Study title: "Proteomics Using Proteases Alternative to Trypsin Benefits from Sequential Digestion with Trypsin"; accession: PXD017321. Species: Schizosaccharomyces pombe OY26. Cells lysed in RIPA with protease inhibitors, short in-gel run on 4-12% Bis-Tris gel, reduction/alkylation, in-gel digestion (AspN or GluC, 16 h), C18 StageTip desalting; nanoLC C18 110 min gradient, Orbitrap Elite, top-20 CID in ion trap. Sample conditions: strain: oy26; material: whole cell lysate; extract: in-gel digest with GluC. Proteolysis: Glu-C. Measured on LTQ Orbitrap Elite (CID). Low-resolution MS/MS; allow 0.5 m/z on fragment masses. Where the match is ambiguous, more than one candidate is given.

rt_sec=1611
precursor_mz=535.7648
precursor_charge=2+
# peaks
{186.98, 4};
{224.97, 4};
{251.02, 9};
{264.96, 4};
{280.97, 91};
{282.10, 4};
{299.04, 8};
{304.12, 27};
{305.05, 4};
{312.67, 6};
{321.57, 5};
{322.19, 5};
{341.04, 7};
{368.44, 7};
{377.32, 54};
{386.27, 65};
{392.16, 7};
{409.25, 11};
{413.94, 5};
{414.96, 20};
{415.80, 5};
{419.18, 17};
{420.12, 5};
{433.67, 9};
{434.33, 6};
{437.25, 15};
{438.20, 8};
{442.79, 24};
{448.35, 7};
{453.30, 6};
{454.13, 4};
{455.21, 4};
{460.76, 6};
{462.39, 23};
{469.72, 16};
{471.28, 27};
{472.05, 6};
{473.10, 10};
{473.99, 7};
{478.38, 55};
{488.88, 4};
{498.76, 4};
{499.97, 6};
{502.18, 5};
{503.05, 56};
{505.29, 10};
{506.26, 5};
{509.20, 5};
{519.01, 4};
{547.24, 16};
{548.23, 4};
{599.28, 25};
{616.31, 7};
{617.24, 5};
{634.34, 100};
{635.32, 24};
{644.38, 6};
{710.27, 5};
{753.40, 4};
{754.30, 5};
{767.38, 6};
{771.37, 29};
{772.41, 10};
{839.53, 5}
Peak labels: y5 (634.34) | y6++ (386.27) | y8++ (478.38) | y6-H2O++ (377.32) | y6 (771.37) | y2 (304.12) | y7++ (442.79) | b8++ (462.39) | y3 (419.18) | y4 (547.24) | b4 (437.25) | a4 (409.25) | y6 13C (772.41) | y5-H2O (616.31) | b7 (767.38) | y3 13C (420.12) | y6-NH3 (754.30) | b2 (186.98) | y6-H2O (753.40) | y4 13C (548.23)
Candidates:
#1 DALHSKDRE	0.99
Chemical formula: C43H71N15O17
Calculated mass: 1069.5152 Da
Bond coverage: 8 of 8
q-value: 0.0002
Protein's organism: Schizosaccharomyces pombe